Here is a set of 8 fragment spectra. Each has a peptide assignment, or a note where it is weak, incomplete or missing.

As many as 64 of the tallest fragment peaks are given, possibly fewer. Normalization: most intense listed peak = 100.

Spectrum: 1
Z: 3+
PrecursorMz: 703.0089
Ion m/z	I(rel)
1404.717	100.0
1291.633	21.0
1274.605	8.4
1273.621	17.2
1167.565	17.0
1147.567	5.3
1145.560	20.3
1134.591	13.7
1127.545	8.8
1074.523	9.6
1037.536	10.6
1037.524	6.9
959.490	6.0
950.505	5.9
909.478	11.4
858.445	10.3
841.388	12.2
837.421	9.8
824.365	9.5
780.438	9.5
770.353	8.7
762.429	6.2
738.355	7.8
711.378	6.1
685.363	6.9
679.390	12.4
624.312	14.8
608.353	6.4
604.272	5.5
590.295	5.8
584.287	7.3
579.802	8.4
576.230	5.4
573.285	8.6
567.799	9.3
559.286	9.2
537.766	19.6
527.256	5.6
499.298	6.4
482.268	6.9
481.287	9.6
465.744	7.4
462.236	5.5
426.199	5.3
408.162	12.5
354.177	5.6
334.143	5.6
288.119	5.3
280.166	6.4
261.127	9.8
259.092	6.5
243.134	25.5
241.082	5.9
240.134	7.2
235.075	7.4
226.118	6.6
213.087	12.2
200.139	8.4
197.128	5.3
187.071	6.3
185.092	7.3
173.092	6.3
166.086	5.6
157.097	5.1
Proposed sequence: KHLASAATEEEVAM(diox)AKNQF - 0.40
Assignments: {"166.086": "y1", "770.353": "y6", "841.388": "y7", "608.353": "b6", "679.390": "b7", "780.438": "b8", "909.478": "b9", "1167.565": "b11", "584.287": "b11 2+", "590.295": "y5-NH3", "824.365": "y7-NH3", "762.429": "b8-H2O"}

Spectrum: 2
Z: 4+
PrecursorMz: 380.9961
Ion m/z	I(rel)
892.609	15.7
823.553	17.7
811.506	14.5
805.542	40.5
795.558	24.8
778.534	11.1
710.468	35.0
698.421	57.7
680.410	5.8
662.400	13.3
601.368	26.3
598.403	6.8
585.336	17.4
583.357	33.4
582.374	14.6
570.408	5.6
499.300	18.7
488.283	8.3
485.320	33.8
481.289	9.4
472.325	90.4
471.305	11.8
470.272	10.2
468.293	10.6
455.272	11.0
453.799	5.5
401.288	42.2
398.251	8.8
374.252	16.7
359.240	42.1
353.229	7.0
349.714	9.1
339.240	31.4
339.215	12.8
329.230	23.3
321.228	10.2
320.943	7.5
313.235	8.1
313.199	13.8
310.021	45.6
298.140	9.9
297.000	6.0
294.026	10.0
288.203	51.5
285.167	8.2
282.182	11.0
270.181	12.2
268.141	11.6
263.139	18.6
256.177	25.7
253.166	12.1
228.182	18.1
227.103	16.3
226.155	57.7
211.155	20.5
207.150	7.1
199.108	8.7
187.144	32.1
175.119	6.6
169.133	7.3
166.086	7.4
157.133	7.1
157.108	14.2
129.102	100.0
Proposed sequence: RVTKPKIPEAIRL - 0.99
Calculated monoisotopic mass: 1519.9562 Da | Cleavages seen: 9 of 12 | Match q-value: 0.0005
Assignments: {"288.203": "y2", "401.288": "y3", "472.325": "y4", "601.368": "y5", "698.421": "y6", "349.714": "y6 2+", "811.506": "y7", "256.177": "b2", "485.320": "b4", "582.374": "b5", "710.468": "b6", "823.553": "b7", "583.357": "y5-H2O", "680.410": "y6-H2O", "339.215": "b3-H2O", "468.293": "b4-NH3", "805.542": "b7-H2O", "228.182": "a2", "329.230": "a3", "795.558": "a7", "199.108": "int PE-CO", "226.155": "int KP", "227.103": "int PE", "298.140": "int PEA", "339.240": "int PKI", "470.272": "int EAIR"}

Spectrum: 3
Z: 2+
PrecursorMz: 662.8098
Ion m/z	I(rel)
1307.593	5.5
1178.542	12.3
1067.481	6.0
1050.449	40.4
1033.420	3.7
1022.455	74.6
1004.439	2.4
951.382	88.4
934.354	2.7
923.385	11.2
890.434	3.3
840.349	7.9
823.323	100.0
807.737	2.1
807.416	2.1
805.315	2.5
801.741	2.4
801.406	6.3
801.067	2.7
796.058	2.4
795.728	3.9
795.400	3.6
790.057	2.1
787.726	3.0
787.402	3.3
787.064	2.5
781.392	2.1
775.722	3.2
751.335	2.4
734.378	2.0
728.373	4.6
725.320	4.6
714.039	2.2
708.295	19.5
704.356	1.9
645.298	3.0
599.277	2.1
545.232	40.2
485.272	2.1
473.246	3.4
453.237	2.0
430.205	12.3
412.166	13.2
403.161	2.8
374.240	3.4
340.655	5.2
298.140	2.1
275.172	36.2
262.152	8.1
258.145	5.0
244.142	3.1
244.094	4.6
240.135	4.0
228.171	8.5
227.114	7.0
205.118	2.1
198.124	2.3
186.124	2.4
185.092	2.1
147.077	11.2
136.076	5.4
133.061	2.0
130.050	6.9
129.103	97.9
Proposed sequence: SRADDYDQVKQ - 0.99
Calculated monoisotopic mass: 1323.6055 Da | Cleavages seen: 8 of 10 | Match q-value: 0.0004
Assignments: {"147.077": "y1", "275.172": "y2", "374.240": "y3", "244.142": "b2", "430.205": "b4", "545.232": "b5", "708.295": "b6", "823.323": "b7", "412.166": "b7 2+", "951.382": "b8", "1050.449": "b9", "1178.542": "b10", "130.050": "y1-NH3", "258.145": "y2-NH3", "485.272": "y4-NH3", "227.114": "b2-NH3", "805.315": "b7-H2O", "403.161": "b7-H2O 2+", "934.354": "b8-NH3", "1033.420": "b9-NH3", "923.385": "a8", "1022.455": "a9", "228.171": "int VK", "244.094": "int DQ", "136.076": "Imm-Y"}

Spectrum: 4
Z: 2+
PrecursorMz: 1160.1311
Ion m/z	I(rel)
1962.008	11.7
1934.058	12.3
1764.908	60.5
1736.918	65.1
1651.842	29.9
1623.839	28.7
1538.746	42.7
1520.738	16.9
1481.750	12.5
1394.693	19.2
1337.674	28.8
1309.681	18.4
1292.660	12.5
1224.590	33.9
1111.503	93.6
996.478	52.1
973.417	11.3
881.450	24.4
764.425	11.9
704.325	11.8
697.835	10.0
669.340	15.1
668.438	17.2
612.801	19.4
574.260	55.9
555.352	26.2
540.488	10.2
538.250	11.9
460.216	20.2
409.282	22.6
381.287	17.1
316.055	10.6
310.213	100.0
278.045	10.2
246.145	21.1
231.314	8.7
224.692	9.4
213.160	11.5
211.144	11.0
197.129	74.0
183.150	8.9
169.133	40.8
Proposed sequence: STDRNPPIDDLIGSGILPVLVQ - 0.99
Calculated monoisotopic mass: 2318.2482 Da | Cleavages seen: 12 of 21 | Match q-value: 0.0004
Assignments: {"246.145": "y2", "555.352": "y5", "668.438": "y6", "460.216": "b4", "574.260": "b5", "881.450": "b8", "996.478": "b9", "1111.503": "b10", "1224.590": "b11", "612.801": "b11 2+", "1337.674": "b12", "669.340": "b12 2+", "1394.693": "b13", "1538.746": "b15", "1651.842": "b16", "1764.908": "b17", "1520.738": "b15-H2O", "1309.681": "a12", "1623.839": "a16", "1736.918": "a17", "169.133": "int PV-CO", "183.150": "int PI-CO", "197.129": "int PV", "211.144": "int PI", "213.160": "int VL", "310.213": "int LPV", "409.282": "int PVLV", "538.250": "int PPIDD"}

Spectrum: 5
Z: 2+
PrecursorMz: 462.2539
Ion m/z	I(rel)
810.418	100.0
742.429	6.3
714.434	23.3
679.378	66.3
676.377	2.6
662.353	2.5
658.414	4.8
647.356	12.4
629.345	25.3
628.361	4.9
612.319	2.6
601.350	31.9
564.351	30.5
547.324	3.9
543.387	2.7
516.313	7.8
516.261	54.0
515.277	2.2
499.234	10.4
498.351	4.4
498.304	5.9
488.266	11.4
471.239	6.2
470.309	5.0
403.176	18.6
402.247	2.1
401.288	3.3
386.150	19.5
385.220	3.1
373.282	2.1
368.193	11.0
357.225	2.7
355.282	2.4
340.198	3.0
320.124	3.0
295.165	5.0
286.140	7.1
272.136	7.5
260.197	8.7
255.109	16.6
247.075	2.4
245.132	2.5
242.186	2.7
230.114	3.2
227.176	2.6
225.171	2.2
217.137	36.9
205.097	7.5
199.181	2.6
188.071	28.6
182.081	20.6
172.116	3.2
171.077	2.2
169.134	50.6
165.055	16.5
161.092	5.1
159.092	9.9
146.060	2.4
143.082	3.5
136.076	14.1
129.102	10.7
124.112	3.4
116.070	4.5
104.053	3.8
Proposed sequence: IMDRILY - 0.99
Calculated monoisotopic mass: 922.4946 Da | Cleavages seen: 6 of 6 | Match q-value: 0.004
Assignments: {"182.081": "y1", "295.165": "y2", "564.351": "y4", "679.378": "y5", "810.418": "y6", "245.132": "b2", "516.261": "b4", "629.345": "b5", "742.429": "b6", "547.324": "y4-NH3", "662.353": "y5-NH3", "499.234": "b4-NH3", "612.319": "b5-NH3", "217.137": "a2", "488.266": "a4", "601.350": "a5", "714.434": "a6", "199.181": "int IL-CO", "227.176": "int IL", "247.075": "int MD", "272.136": "int DR", "385.220": "int DRI", "403.176": "int MDR", "498.304": "int DRIL", "104.053": "Imm-M", "136.076": "Imm-Y"}

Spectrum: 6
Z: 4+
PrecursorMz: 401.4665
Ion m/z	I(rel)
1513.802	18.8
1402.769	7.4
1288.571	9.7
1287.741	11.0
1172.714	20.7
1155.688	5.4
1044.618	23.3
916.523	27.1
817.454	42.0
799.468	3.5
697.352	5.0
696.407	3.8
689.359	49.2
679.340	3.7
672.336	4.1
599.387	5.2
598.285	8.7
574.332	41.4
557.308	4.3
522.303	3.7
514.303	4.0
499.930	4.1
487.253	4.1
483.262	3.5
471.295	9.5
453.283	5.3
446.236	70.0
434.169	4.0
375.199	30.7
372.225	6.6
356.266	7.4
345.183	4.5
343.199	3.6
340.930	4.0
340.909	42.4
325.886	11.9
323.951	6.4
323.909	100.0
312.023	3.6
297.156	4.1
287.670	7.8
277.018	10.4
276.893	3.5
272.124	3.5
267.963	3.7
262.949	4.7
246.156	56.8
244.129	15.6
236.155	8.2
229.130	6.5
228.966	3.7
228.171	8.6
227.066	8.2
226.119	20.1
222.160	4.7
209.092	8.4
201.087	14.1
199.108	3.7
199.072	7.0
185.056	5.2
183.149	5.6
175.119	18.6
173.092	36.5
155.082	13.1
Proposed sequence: AEDDKKVKDKAEAR - 0.99
Calculated monoisotopic mass: 1601.8373 Da | Cleavages seen: 12 of 13 | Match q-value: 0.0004
Assignments: {"175.119": "y1", "246.156": "y2", "375.199": "y3", "446.236": "y4", "574.332": "y5", "287.670": "y5 2+", "689.359": "y6", "345.183": "y6 2+", "817.454": "y7", "916.523": "y8", "1044.618": "y9", "1172.714": "y10", "1287.741": "y11", "1402.769": "y12", "201.087": "b2", "229.130": "y2-NH3", "557.308": "y5-NH3", "672.336": "y6-NH3", "514.303": "y9-NH3 2+", "1155.688": "y10-NH3", "1513.802": "y13-H2O", "173.092": "a2", "228.171": "int KV", "244.129": "int DK", "272.124": "int AEA", "343.199": "int VKD", "356.266": "int KKV", "372.225": "int DKK", "471.295": "int DKKV", "487.253": "int DDKK"}

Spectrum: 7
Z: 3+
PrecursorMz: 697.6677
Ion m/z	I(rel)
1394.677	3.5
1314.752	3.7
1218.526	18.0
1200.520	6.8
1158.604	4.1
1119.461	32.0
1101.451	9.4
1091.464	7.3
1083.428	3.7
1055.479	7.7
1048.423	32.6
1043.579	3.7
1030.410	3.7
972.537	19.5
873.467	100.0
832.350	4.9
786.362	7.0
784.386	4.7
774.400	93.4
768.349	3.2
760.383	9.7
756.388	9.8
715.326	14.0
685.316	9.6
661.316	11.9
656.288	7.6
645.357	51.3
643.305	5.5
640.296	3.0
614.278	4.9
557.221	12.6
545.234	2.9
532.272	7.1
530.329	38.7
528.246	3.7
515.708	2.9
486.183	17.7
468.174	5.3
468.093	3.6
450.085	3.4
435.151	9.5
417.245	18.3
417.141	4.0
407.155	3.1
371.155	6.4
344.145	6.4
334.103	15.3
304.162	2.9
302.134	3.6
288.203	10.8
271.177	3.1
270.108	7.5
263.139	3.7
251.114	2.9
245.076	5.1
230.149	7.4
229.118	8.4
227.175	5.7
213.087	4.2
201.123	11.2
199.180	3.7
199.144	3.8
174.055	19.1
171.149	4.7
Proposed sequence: DW(diox)TKPGDTDAVVEDIERL - 0.90
Calculated monoisotopic mass: 2089.9804 Da | Cleavages seen: 12 of 17 | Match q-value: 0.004
Assignments: {"288.203": "y2", "417.245": "y3", "530.329": "y4", "645.357": "y5", "774.400": "y6", "873.467": "y7", "972.537": "y8", "1043.579": "y9", "1158.604": "y10", "334.103": "b2", "435.151": "b3", "832.350": "b7", "1048.423": "b9", "1119.461": "b10", "1218.526": "b11", "271.177": "y2-NH3", "756.388": "y6-H2O", "417.141": "b3-H2O", "545.234": "b4-H2O", "1030.410": "b9-H2O", "515.708": "b9-H2O 2+", "1101.451": "b10-H2O", "1200.520": "b11-H2O", "407.155": "a3", "1091.464": "a10", "171.149": "int VV-CO", "199.144": "int VV", "201.123": "int VE-CO", "229.118": "int VE", "230.149": "int TK", "245.076": "int ED", "270.108": "int PGD", "344.145": "int VED", "371.155": "int PGDT", "486.183": "int PGDTD", "557.221": "int PGDTDA"}

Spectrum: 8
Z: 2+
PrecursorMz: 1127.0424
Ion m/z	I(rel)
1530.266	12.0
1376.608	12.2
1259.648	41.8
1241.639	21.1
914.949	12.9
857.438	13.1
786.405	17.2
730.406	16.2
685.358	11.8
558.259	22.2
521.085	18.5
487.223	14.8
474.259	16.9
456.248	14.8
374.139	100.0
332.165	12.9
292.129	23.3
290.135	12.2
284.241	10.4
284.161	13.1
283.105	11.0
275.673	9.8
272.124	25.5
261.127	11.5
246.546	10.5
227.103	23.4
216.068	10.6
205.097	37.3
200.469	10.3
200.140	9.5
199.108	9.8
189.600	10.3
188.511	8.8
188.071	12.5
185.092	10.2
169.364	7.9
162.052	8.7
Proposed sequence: TTSLAKQEADLTPEM(ox)IASGSW via the M+1 peak - 0.90
Calculated monoisotopic mass: 2251.0678 Da | Cleavages seen: 6 of 20 | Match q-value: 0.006
Assignments: {"205.097": "y1", "292.129": "y2", "290.135": "b3", "474.259": "b5", "730.406": "b7", "1259.648": "b12", "185.092": "b2-H2O", "272.124": "b3-H2O", "456.248": "b5-H2O", "1241.639": "b12-H2O", "332.165": "int M(ox)IA", "374.139": "int PEM(ox)", "487.223": "int PEM(ox)I", "558.259": "int PEM(ox)IA"}

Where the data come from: The sample under study is from Caenorhabditis elegans. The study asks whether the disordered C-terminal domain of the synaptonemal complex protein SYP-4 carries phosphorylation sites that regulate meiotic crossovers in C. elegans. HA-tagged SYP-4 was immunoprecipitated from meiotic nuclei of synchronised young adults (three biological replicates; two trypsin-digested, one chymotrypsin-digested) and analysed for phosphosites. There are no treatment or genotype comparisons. The proteins were cleaved with chymotrypsin.